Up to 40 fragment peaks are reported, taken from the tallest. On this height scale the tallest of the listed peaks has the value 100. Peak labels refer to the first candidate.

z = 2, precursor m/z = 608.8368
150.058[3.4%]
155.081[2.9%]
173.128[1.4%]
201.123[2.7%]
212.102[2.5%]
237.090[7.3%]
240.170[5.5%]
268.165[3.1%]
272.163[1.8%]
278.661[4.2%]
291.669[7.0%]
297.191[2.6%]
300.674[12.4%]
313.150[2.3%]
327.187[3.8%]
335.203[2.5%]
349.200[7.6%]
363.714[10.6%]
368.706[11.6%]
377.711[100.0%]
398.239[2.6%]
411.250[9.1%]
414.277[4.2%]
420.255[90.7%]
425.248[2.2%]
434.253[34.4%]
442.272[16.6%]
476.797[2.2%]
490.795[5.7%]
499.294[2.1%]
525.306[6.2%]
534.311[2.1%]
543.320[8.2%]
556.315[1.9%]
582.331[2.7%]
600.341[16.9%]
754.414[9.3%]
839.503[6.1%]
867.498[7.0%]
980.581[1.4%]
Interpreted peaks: 150.058 = y1 +M, 237.090 = y2 +S, 442.272 = b1 +[TMTpro]-H, 543.320 = b2 +T, 600.341 = b3 +G, 349.200 = b4^2+ +P, 754.414 = b5 +G, 377.711 = b5^2+, 867.498 = b6 +I, 434.253 = b6^2+, 980.581 = b7 +L, 490.795 = b7^2+, 534.311 = b8^2+ +S, 525.306 = b2-H2O, 582.331 = b3-H2O, 368.706 = b5-H2O^2+, 425.248 = b6-H2O^2+, 414.277 = a1, 839.503 = a6, 155.081 = internal-GP, 173.128 = internal-LS-CO, 201.123 = internal-LS, 212.102 = internal-GPG, 268.165 = internal-PGI, 313.150 = internal-TGPG
First choice: [TMTpro]-HTGPGILSM (prob. 65%); alternatively [TMTpro]-HTGPGLLSM (prob. 35%)
I/L variants: identical fragment masses.
Neutral mass: 1215.659 Da

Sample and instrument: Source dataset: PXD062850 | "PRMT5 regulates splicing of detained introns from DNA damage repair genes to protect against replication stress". This one is from Homo sapiens. The sample: material: Merkel cell carcinoma cells. Enzymatic digestion was performed using trypsin. These are HCD spectra acquired on Orbitrap Eclipse.